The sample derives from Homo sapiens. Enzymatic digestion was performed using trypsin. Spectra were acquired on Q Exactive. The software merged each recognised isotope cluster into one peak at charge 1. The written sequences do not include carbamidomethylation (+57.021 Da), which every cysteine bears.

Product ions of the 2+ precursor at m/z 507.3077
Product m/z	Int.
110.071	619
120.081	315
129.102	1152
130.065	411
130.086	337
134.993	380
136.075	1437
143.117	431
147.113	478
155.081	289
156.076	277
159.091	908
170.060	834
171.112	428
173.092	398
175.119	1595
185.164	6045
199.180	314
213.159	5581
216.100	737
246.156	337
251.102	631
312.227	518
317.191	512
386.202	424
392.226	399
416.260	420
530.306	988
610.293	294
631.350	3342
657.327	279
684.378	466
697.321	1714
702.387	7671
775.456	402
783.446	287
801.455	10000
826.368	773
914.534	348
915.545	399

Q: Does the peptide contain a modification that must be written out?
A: No modification to report.

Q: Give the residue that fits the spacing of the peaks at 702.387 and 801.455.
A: A difference of 99.068 is observed; it matches valine (V), residue mass 99.068.

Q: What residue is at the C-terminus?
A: That is arginine (R).

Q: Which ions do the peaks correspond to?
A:
int VA-CO 143.117
int AT-H2O 155.081
int VA 171.112
int AT 173.092
y1 175.119
a2 185.164
b2 213.159
y2 246.156
b3 312.227
y3 317.191
int VATN 386.202
y8-H2O++ 392.226
y4 416.260
y5 530.306
y6 631.350
y7-H2O 684.378
y7 702.387
y8-H2O 783.446
y8 801.455
y9 914.534
y9 13C 915.545

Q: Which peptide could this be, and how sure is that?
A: VLVATNVAAR
Probability: 99%
Close rivals: none

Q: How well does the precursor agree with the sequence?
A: The calculated m/z is 507.3087, so the error is -2.1 ppm.

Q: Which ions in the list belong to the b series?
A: b2 and b3.